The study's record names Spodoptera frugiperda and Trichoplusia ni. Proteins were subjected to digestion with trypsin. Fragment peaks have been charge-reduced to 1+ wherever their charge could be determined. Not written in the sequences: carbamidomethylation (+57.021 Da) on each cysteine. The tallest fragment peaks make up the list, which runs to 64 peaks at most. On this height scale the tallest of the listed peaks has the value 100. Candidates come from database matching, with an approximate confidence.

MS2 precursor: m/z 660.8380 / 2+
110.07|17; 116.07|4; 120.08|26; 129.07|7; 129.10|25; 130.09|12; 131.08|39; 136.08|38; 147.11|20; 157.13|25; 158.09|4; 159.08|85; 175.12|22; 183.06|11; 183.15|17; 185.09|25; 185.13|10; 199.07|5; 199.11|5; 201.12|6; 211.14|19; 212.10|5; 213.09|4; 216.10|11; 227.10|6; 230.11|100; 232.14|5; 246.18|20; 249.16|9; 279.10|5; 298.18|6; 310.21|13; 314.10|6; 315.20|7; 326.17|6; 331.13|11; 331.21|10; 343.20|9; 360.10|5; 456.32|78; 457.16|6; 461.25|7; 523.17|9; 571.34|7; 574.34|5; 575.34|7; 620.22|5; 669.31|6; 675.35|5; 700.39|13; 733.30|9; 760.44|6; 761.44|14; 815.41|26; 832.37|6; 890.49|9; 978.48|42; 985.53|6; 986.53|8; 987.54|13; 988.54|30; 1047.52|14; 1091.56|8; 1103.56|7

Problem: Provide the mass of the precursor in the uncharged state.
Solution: Take the m/z, subtract 1.00728, multiply what remains by 2, and you get 1319.661 Da.

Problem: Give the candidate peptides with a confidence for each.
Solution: SAALYDEDPIVK
Confidence in the match: near certain, 99%
Runners-up: n/a

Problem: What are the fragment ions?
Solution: 230.11 = b3; 159.08 = b2; 456.32 = y4; 978.48 = y8; 131.08 = a2; 136.08 = imm(Y); 815.41 = y7; 185.09 = internal DP-CO; 157.13 = internal AL-CO; 129.10 = y1-H2O; 246.18 = y2; 147.11 = y1; 211.14 = internal PI; 183.15 = internal PI-CO; 310.21 = internal PIV; 700.39 = y6; 130.09 = y1-NH3; 185.13 = internal AL; 343.20 = b4; 523.17 = internal YDED; 1091.56 = y9; 315.20 = a4; 571.34 = y5; 457.16 = internal DEDP; 326.17 = internal DPI; 279.10 = internal YD; 212.10 = b3-H2O; 360.10 = internal DED; 213.09 = internal DP

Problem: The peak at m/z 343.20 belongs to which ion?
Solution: m/z 343.20 is assigned as b4, that is, the first 4 residues (SAAL), charge 1+.

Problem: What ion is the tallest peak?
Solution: m/z 230.11 is identified as b3, representing the first 3 residues (SAA), charge 1+.